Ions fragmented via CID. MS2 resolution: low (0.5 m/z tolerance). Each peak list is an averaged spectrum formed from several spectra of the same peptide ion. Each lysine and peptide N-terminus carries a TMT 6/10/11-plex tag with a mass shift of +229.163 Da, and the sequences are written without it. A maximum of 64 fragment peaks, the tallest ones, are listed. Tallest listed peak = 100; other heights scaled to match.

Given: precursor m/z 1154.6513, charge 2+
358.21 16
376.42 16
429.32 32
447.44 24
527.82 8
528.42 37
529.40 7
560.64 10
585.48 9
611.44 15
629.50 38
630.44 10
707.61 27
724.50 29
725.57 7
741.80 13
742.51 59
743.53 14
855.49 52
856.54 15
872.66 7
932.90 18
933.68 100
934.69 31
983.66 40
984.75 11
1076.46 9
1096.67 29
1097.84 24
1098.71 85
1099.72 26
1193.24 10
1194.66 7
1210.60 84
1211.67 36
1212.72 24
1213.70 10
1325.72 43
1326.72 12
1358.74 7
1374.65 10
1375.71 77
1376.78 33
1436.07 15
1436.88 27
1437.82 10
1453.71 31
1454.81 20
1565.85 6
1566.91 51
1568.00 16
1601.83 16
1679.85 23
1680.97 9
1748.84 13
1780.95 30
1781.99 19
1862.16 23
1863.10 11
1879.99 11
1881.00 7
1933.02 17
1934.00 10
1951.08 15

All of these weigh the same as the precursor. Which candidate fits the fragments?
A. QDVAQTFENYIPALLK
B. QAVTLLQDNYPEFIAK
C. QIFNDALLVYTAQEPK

Answer: B

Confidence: 99%
Interpreted peaks: 358.21 -> b1 | 376.42 -> y1 | 429.32 -> b2 | 447.44 -> y2 | 528.42 -> b3 | 529.40 -> b3 isotope | 560.64 -> y3 | 611.44 -> b4-H2O | 629.50 -> b4 | 630.44 -> b4 isotope | 707.61 -> y4 | 724.50 -> b5-H2O | 742.51 -> b5 | 743.53 -> b5 isotope | 855.49 -> b6 | 856.54 -> b6 isotope | 933.68 -> y6 | 934.69 -> y6 isotope | 983.66 -> b7 | 984.75 -> b7 isotope | 1096.67 -> y7 | 1097.84 -> y7 isotope | 1098.71 -> b8 | 1099.72 -> b8 isotope | 1194.66 -> b9-H2O | 1210.60 -> y8 | 1211.67 -> y8 isotope | 1325.72 -> y9 | 1326.72 -> y9 isotope | 1358.74 -> b10-NH3 | 1375.71 -> b10 | 1376.78 -> b10 isotope | 1436.88 -> y10-NH3 | 1437.82 -> y10-NH3 isotope | 1453.71 -> y10 | 1566.91 -> y11 | 1568.00 -> y11 isotope | 1601.83 -> b12 | 1679.85 -> y12 | 1680.97 -> y12 isotope | 1748.84 -> b13 | 1780.95 -> y13 | 1781.99 -> y13 isotope | 1862.16 -> b14 or y14-H2O | 1879.99 -> y14 | 1881.00 -> y14 isotope | 1933.02 -> b15 | 1934.00 -> b15 isotope | 1951.08 -> y15